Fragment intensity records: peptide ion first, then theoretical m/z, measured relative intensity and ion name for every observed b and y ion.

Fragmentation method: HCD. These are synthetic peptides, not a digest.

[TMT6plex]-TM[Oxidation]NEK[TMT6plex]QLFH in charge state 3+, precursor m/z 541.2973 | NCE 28
156.077 = 82 [y1]
303.145 = 20 [y2]
416.229 = 3 [y3]
451.276 = 1 [y5^2+]
478.253 = 2 [b2]
539.802 = 22 [b5^2+]
544.288 = 2 [y4]
572.819 = 2 [y7^2+]
592.296 = 2 [b3]
603.831 = 42 [b6^2+]
660.373 = 76 [b7^2+]
721.339 = 1 [b4]
733.908 = 100 [b8^2+]

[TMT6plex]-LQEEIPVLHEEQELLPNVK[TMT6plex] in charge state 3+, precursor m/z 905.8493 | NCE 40
343.254 = 11 [b1]
376.276 = 30 [y1]
471.313 = 9 [b2]
475.344 = 14 [y2]
589.387 = 10 [y3]
600.355 = 20 [b3]
644.877 = 11 [b9^2+]
686.440 = 100 [y4]
709.398 = 15 [b10^2+]
729.398 = 76 [b4]
773.919 = 12 [b11^2+]
782.930 = 2 [y11^2+]
799.524 = 17 [y5]
837.949 = 10 [b12^2+]
842.482 = 85 [b5]
902.470 = 9 [b13^2+]
912.608 = 6 [y6]
939.535 = 14 [b6]
959.012 = 1 [b14^2+]
1038.603 = 45 [b7]
1041.651 = 4 [y7]
1151.687 = 35 [b8]
1169.709 = 1 [y8]
1288.746 = 2 [b9]
1298.752 = 2 [y9]
1427.794 = 1 [y10]

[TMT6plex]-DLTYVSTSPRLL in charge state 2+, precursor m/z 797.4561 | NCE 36
345.197 = 100 [b1]
458.281 = 37 [b2]
498.340 = 21 [y4]
559.329 = 37 [b3]
585.372 = 11 [y5]
686.420 = 5 [y6]
722.392 = 42 [b4]
773.452 = 16 [y7]
821.461 = 32 [b5]
872.520 = 11 [y8]
908.493 = 11 [b6]
1035.583 = 11 [y9]
1096.572 = 5 [b8]
1136.631 = 5 [y10]
1249.715 = 11 [y11]

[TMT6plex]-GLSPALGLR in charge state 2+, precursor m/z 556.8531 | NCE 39
175.119 = 94 [y1]
287.192 = 27 [b1]
288.203 = 7 [y2]
313.703 = 1 [y6^2+]
345.224 = 10 [y3]
400.276 = 33 [b2]
413.761 = 6 [y8^2+]
458.309 = 5 [y4]
487.308 = 67 [b3]
529.346 = 3 [y5]
584.361 = 3 [b4]
626.398 = 34 [y6]
655.398 = 100 [b5]
713.430 = 30 [y7]
768.482 = 39 [b6]
825.503 = 73 [b7]
826.515 = 41 [y8]
938.587 = 23 [b8]

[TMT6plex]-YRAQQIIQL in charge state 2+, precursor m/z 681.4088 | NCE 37
132.102 = 4 [y1]
260.160 = 14 [y2]
373.245 = 2 [y3]
374.719 = 10 [b4^2+]
393.234 = 2 [b1]
438.748 = 73 [b5^2+]
495.290 = 100 [b6^2+]
549.335 = 4 [b2]
551.832 = 70 [b7^2+]
615.861 = 53 [b8^2+]
620.372 = 3 [b3]
748.430 = 6 [b4]
876.489 = 19 [b5]
969.584 = 2 [y8]
989.573 = 24 [b6]
1102.657 = 17 [b7]
1230.716 = 1 [b8]